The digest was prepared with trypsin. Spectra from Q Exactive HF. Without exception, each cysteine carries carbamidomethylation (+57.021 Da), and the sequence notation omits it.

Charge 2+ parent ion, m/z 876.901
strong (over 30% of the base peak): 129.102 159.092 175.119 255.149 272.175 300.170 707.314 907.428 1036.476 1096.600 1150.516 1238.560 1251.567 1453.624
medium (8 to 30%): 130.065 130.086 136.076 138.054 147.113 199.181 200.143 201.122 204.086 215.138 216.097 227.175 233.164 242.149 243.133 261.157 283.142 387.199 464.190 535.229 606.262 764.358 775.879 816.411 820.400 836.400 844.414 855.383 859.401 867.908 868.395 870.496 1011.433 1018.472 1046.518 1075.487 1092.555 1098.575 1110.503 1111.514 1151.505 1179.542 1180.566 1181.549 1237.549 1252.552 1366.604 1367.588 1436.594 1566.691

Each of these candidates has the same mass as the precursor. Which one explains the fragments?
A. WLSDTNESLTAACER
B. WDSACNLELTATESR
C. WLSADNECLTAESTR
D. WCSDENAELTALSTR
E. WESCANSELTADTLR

The answer is A. Totals of matched b and y ions: 15 for A, 2 for B, 6 for C, 2 for D and 2 for E.

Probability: 90%
Interpreted peaks: 175.119 is y1; 464.190 is y3; 535.229 is y4; 606.262 is y5; 707.314 is y6; 820.400 is y7; 907.428 is y8; 1036.476 is y9; 1150.516 is y10; 1251.567 is y11; 1366.604 is y12; 1453.624 is y13; 1566.691 is y14; 300.170 is b2; 387.199 is b3; 1018.472 is y9-H2O; 1436.594 is y13-NH3; 272.175 is a2; 868.395 is parent-NH3++; 201.122 is internal LS; 215.138 is internal LT; 216.097 is internal TN; 159.092 is immonium W